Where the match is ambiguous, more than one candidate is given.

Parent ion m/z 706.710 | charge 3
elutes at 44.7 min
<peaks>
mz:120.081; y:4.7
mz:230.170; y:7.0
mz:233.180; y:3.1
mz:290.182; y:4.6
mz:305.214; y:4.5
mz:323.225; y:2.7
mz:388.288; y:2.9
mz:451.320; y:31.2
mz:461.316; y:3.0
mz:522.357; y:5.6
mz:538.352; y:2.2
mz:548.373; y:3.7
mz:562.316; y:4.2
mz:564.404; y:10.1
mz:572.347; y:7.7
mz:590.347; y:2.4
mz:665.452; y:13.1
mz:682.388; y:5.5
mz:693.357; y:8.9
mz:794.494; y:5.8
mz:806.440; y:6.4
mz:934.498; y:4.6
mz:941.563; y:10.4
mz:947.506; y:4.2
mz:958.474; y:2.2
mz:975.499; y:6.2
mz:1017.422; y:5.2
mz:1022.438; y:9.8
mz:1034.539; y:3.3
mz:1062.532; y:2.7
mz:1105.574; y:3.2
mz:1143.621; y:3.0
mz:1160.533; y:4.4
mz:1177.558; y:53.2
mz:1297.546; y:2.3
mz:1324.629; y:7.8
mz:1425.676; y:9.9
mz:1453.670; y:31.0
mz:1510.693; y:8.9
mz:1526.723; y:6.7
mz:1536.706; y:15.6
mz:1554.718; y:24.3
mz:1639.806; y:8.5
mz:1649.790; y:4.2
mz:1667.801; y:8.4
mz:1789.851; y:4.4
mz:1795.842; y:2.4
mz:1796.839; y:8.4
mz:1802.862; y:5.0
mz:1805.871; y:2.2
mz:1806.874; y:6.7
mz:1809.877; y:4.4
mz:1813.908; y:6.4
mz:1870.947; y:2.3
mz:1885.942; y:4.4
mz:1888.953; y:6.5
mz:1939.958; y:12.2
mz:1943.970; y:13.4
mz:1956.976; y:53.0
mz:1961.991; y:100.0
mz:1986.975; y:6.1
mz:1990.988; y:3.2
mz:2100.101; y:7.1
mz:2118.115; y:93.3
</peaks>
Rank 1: (+304.21)-RQPC(+57.02)ESDFETIK(+304.21)
Confidence: 0.99
Cleavages seen: 8 of 11
From protein: non-specific serine/threonine protein kinase (Mast3, A0A8I6A5R8)
Protein's organism: Rattus norvegicus
Order not fixed by the main ion series: Q2-E5
Matched peaks: 120.081 = imm. F | 305.214 = whole tag | 451.320 = y1 | 461.316 = b1 | 564.404 = y2 | 572.347 = b2-17 | 665.452 = y3 | 794.494 = y4 | 941.563 = y5 | 947.506 = a5 | 958.474 = b5-17 | 975.499 = b5 | 1034.539 = a6 | 1062.532 = b6 | 1143.621 = y7 | 1160.533 = b7-17 | 1177.558 = b7 | 1324.629 = b8 | 1425.676 = a9 | 1453.670 = b9 | 1526.723 = a10 | 1536.706 = b10-18 | 1554.718 = b10 | 1639.806 = y11-18 | 1649.790 = b11-18 | 1667.801 = b11 | 2118.115 = parent
Further peaks fit a co-eluting peptide: (+304.21)-QEMLQTEGSQC(+57.02)AK(+304.21)/3 at m/z 706.70, with 522.357 = y2 | 562.316 = b2 | 682.388 = y3 | 693.357 = b3 | 806.440 = b4 | 934.498 = b5

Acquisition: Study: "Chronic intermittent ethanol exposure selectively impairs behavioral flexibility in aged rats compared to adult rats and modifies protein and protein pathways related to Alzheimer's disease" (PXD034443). Sample: Rattus norvegicus. Conditions of this sample: material: hippocampus; time: young adult (8 weeks old at start); tmt mix: ethanol gavage and water gavage rats; fraction: 20. Protease used: trypsin. Tandem mass spectra were obtained on Q Exactive HF.